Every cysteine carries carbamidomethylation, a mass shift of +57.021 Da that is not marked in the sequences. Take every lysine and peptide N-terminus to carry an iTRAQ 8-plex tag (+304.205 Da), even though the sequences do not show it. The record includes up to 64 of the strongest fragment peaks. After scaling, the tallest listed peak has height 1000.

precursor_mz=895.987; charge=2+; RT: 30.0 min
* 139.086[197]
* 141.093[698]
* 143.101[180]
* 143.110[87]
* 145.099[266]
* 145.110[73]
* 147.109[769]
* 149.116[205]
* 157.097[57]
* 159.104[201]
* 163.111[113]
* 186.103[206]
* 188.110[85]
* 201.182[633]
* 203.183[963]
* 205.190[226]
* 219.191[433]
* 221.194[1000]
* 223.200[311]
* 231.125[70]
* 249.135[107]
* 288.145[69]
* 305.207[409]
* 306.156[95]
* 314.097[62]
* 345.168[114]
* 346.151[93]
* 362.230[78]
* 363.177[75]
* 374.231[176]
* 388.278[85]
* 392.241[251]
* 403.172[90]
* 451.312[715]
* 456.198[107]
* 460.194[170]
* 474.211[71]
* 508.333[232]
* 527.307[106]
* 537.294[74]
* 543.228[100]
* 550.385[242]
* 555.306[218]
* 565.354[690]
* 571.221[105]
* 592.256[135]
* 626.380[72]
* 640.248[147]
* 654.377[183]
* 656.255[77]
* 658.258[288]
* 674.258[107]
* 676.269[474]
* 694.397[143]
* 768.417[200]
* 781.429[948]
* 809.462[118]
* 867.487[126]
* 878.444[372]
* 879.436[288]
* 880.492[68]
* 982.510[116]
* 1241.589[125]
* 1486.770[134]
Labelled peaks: 451.312 y1+ +K; 550.385 y2+ +V; 809.462 y5+ +SGD; 392.241 b1+ +S; 555.306 b2+ +Y; 654.377 b3+ +V; 768.417 b4+ +N; 867.487 b5+ +V; 982.510 b6+ +D; 1241.589 b9+ +SGD; 537.294 b2-H2O+; 527.307 a2+; 626.380 a3+
Sequences that fit:
1. SYVNVDSGDVK | 99%
Chemical formula: C64[13C]14H127N19[15N]2O26 | Backbone bonds with an ion: 8 of 10 | Organism: Penaeus vannamei | Termini: one end was not made by the enzyme

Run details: The sample derives from Penaeus vannamei. Sample details: material: hepatopancreas; treatment: white spot syndrome virus infection; time: 12 h post infection. The protease here was trypsin. Measured on Q Exactive HF.